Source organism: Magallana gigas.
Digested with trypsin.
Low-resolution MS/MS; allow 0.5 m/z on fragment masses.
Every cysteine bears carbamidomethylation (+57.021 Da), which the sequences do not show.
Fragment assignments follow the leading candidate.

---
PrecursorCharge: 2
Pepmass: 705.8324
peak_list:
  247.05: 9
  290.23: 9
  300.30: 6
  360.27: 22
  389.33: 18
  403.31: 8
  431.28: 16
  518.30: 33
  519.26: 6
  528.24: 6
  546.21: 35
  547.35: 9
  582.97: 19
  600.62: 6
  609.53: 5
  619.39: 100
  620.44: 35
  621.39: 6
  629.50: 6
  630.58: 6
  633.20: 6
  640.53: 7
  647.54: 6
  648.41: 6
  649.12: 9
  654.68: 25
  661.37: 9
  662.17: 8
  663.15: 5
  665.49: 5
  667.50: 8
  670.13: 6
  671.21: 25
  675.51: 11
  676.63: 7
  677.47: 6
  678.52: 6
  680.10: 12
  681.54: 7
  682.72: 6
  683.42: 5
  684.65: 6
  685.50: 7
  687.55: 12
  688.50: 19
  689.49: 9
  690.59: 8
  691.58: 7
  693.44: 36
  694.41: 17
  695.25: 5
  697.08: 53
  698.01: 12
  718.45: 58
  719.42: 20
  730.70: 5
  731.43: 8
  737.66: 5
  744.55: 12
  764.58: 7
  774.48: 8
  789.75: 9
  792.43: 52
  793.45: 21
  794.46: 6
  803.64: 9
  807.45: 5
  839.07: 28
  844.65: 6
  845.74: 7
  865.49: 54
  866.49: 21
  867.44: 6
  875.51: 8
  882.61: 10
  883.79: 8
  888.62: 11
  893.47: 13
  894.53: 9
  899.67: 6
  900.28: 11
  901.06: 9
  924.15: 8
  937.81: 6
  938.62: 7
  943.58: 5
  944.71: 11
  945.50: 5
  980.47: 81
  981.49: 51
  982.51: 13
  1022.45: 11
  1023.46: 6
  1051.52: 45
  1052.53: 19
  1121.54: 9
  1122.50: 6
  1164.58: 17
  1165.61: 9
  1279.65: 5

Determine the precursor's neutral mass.
Taking the proton mass 1.00728 off the m/z and then multiplying by 2 gives 1409.650 Da.

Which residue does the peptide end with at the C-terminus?
R, that is, arginine.

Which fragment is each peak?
[(290.23, "y(2)"), (389.33, "y(3)"), (518.30, "y(4)"), (619.39, "y(5)"), (718.45, "y(6)"), (865.49, "y(7)"), (980.47, "y(8)"), (1051.52, "y(9)"), (1164.58, "y(10)"), (582.97, "y(10)^2+"), (1279.65, "y(11)"), (640.53, "y(11)^2+"), (247.05, "b(2)"), (360.27, "b(3)"), (431.28, "b(4)"), (546.21, "b(5)"), (693.44, "b(6)"), (792.43, "b(7)"), (893.47, "b(8)"), (1022.45, "b(9)"), (1121.54, "b(10)"), (528.24, "b(5)-18"), (774.48, "b(7)-18"), (875.51, "b(8)-18"), (403.31, "a(4)"), (697.08, "precursor-18^2+"), (519.26, "y(4) 13C"), (547.35, "b(5) 13C"), (620.44, "y(5) 13C"), (694.41, "b(6) 13C"), (719.42, "y(6) 13C"), (793.45, "b(7) 13C"), (866.49, "y(7) 13C"), (894.53, "b(8) 13C"), (981.49, "y(8) 13C"), (1023.46, "b(9) 13C"), (1052.53, "y(9) 13C"), (1122.50, "b(10) 13C"), (1165.61, "y(10) 13C")]

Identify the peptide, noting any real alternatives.
MDLADFVTEVDR
Confidence: very high

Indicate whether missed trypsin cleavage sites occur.
No site was missed.